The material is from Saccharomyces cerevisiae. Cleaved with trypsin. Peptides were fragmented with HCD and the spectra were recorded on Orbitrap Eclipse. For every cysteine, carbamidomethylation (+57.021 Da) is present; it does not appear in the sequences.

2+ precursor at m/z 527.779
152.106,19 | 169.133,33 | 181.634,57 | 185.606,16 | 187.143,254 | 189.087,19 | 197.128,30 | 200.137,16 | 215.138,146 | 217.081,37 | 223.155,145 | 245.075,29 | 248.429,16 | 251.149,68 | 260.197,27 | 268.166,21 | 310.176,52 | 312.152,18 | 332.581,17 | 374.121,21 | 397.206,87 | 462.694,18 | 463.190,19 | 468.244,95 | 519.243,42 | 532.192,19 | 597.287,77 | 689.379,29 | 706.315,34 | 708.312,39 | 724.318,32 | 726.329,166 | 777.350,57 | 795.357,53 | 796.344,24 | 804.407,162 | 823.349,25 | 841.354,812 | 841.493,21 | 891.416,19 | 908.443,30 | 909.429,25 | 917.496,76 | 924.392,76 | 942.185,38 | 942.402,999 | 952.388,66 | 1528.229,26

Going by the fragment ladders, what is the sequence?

Precursor m/z 527.779 at 2+ works out to 1053.543 Da neutral mass.

For the y series, read from the C-terminus and start from water plus a proton (19.018):
y2 260.197: +241.179 = a gap consistent with K + L/I
y(n) 689.379: +429.182 = an unresolved gap
y(n) 804.407: +115.028 = D
y(n) 917.496: +113.089 = L/I
Remaining mass between the last y ion and MH+: 137.05 = H

Start at 1.007 (a proton) and follow the b series from the N-terminus:
b2 251.149: +250.142 = a gap consistent with H + L/I
b(n) 724.318: +473.169 = an unresolved gap
b(n) 795.357: +71.039 = A
b(n) 908.443: +113.086 = L/I
Remainder from the last b ion to MH+ minus water: 128.10 = K

Given the precursor mass, the b ion at 724.318 and the y ion at 689.379 break bonds that are 358.14 apart: an unresolved gap

Result: HLD<358.14>ALK, incomplete where a mass is shown. Read L as L or I.

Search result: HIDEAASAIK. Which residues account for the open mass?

358.14 = EAAS (calculated 358.149)
The peptide's calculated mass is 1053.545 Da.

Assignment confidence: 99%
Annotation:
* 223.16 = a2+
* 251.15 = b2+
* 260.20 = y2+
* 689.38 = y7+
* 706.32 = b7-H2O+
* 724.32 = b7+
* 777.35 = b8-H2O+
* 795.36 = b8+
* 804.41 = y8+
* 908.44 = b9+
* 917.50 = y9+